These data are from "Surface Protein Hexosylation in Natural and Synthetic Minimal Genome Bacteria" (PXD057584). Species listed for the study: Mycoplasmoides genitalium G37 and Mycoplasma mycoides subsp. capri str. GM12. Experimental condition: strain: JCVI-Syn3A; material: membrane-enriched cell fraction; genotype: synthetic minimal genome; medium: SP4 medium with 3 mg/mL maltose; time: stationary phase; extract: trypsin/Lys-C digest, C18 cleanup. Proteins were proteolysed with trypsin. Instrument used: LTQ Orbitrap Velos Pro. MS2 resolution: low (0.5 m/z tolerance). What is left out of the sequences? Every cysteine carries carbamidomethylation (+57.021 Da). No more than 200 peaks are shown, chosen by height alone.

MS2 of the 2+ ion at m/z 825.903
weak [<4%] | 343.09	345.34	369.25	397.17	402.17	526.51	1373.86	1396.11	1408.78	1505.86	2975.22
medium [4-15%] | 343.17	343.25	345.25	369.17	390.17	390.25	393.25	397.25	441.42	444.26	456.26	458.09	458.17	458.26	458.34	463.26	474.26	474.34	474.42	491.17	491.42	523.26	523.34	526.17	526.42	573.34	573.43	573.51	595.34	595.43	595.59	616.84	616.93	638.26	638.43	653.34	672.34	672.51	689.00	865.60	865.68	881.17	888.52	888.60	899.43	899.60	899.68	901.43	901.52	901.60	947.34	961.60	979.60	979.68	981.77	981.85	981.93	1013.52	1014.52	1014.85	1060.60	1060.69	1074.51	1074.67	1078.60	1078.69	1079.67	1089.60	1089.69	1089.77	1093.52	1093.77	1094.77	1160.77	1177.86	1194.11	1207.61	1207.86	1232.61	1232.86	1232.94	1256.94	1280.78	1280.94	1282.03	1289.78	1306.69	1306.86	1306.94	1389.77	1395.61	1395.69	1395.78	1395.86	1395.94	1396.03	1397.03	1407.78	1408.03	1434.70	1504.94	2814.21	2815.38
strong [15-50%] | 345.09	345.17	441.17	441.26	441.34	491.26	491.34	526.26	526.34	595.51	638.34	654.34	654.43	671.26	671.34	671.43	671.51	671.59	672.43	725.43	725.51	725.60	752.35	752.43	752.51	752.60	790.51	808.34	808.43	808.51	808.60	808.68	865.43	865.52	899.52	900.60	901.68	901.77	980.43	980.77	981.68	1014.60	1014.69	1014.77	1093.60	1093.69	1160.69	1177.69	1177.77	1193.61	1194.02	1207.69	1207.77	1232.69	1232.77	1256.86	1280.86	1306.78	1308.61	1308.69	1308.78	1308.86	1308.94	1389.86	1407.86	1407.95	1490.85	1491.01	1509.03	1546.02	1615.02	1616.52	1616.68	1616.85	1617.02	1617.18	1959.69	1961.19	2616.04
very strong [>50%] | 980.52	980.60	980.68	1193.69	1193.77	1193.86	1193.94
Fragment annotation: y3 +NEK = 390.25, y4 +T = 491.34, y5 +F = 638.34, y6 +N = 752.51, y7 +I = 865.52, y8 +D = 980.60, y9 +I = 1093.69, y10 +N = 1207.69, y11 +T = 1308.86, y12 +V = 1407.86, b3 +DQV = 343.17, b4 +T = 444.26, b6 +NI = 671.34, b8 +DI = 899.52, b9 +N = 1013.52, b10 +F = 1160.69, b13 +TNE = 1504.94, y4-NH3 = 474.26, y10-H2O^2 = 595.59, y12-H2O = 1389.86, b6-H2O = 653.34, b6-NH3 = 654.34, b13 iso1 = 1505.86
Likeliest peptide: DQVTNIDINFTNEK
Certainty: fairly high
Alternative assignments: nothing close
PTMs: none | Calculated monoisotopic mass: 1649.7897 Da | Share of listed intensity explained: 14% | Backbone bonds with an ion: 11 of 13 | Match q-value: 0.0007 | Residues the ladder does not order: D1-Q2, N12-E13